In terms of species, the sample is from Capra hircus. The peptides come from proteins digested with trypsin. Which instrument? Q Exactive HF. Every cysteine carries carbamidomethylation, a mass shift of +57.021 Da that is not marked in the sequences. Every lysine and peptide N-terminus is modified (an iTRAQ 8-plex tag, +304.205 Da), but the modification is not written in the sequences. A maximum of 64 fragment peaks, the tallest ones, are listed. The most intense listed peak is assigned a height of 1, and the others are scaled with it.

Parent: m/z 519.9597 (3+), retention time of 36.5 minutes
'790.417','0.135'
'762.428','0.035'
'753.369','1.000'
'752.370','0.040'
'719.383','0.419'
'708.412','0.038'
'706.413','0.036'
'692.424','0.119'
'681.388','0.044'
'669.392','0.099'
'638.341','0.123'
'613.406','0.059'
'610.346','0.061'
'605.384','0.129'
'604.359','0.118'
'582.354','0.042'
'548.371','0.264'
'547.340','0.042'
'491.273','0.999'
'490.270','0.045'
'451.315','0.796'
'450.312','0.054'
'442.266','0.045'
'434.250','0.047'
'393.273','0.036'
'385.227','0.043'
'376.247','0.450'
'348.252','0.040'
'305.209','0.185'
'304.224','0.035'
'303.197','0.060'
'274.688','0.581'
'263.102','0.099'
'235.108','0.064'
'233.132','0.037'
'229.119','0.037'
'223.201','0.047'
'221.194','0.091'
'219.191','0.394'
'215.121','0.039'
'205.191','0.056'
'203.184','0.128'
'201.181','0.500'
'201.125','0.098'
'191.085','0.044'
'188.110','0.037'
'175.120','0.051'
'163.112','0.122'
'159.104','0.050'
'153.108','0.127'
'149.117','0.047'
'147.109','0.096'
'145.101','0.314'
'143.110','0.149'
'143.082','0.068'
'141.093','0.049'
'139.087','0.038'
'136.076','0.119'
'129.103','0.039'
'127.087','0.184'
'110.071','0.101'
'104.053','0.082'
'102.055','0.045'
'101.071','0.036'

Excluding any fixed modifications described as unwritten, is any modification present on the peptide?
Modifications to report: none.

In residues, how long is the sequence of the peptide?
Peptide length = 9 residues.

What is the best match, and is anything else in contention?
  ADLDAVSMK - 99%

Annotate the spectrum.
imm M (104.053) | whole tag (305.209) | a1 (348.252) | b1 (376.247) | y1 (451.315) | b2 (491.273) | y2 (582.354) | b3 (604.359) | y3 (669.392) | b4 (719.383) | a5 (762.428) | b5 (790.417)

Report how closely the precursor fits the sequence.
The calculated m/z equals 519.9637; accordingly, the error equals -7.7 ppm.

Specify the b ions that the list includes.
b1, b2, b3, b4 and b5.

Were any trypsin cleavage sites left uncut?
Missed cleavages: none.

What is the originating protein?
Microtubule actin crosslinking factor 1 (A0A8C2SJQ8), residues 1069 to 1077 (not unique: other genes encoding it, 10).